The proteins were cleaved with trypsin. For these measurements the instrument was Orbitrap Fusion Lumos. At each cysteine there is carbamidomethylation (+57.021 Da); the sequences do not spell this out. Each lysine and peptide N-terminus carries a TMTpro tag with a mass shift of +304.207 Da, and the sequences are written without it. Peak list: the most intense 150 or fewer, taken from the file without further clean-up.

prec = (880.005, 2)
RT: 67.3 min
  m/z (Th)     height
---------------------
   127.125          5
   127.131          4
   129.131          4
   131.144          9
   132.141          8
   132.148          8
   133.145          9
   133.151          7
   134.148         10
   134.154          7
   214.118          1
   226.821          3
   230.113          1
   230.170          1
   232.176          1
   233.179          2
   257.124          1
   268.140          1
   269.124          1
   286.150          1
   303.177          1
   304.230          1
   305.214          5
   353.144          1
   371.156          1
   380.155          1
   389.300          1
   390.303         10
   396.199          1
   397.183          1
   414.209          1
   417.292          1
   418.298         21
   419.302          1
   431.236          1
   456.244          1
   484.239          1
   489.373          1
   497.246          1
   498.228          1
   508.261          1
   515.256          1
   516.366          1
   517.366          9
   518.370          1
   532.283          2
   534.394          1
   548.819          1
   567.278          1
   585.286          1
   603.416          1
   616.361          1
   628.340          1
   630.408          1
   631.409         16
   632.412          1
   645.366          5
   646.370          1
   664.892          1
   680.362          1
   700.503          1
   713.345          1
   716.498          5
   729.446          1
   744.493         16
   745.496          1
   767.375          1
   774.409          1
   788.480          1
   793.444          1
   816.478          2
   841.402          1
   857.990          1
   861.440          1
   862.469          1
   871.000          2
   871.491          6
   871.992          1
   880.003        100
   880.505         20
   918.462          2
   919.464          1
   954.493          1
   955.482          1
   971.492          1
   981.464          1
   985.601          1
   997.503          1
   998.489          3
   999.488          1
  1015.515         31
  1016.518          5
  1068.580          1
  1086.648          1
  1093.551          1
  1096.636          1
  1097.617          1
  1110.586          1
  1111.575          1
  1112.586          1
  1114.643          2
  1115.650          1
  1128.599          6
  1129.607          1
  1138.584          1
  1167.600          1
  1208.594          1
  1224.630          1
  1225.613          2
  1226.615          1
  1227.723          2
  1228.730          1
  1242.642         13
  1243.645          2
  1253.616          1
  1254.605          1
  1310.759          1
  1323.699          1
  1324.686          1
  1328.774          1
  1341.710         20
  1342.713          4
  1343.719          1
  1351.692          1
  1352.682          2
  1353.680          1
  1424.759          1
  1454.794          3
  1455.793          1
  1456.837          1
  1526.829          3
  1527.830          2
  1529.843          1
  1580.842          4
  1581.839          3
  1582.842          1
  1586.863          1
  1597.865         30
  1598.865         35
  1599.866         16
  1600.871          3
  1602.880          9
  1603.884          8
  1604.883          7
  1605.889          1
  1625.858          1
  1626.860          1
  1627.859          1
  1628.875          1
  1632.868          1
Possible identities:
  IVNLPGSEITQQR (confidence 0.99)
Intensity explained: 71%
Peak identities:
127.125  reporter ion
127.131  reporter ion
129.131  reporter ion
131.144  reporter ion
132.141  reporter ion
132.148  reporter ion
133.145  reporter ion
133.151  reporter ion
134.148  reporter ion
134.154  reporter ion
214.118  int VN
230.113  int TQ
257.124  int QQ
286.150  y2-NH3
303.177  y2
305.214  cleaved tag
371.156  int PGSE
390.303  a1
414.209  y3-NH3
418.298  b1
419.302  b1 M+1
431.236  y3
484.239  int PGSEI
489.373  a2
508.261  y9 2+
515.256  y4-NH3
517.366  b2
518.370  b2 M+1
532.283  y4
585.286  int PGSEIT
603.416  a3
628.340  y5-NH3
631.409  b3
632.412  b3 M+1
645.366  y5
646.370  y5 M+1
716.498  a4
744.493  b4
745.496  b4 M+1
774.409  y6
861.440  y7
871.000  precursor-H2O 2+
871.491  precursor-NH3 2+
871.992  precursor-NH3 2+ M+1
880.003  precursor 2+
880.505  precursor 2+ M+1
918.462  y8
919.464  y8 M+1
985.601  b7
997.503  y9-H2O
998.489  y9-NH3
999.488  y9-NH3 M+1
1015.515  y9
1016.518  y9 M+1
1086.648  a8
1096.636  b8-H2O
1097.617  b8-NH3
1110.586  y10-H2O
1111.575  y10-NH3
1112.586  y10-NH3 M+1
1114.643  b8
1115.650  b8 M+1
1128.599  y10
1129.607  y10 M+1
1224.630  y11-H2O
1225.613  y11-NH3
1226.615  y11-NH3 M+1
1227.723  b9
1228.730  b9 M+1
1242.642  y11
1243.645  y11 M+1
1310.759  b10-H2O
1323.699  y12-H2O
1324.686  y12-NH3
1328.774  b10
1341.710  y12
1342.713  y12 M+1
1343.719  y12 M+2
1456.837  b11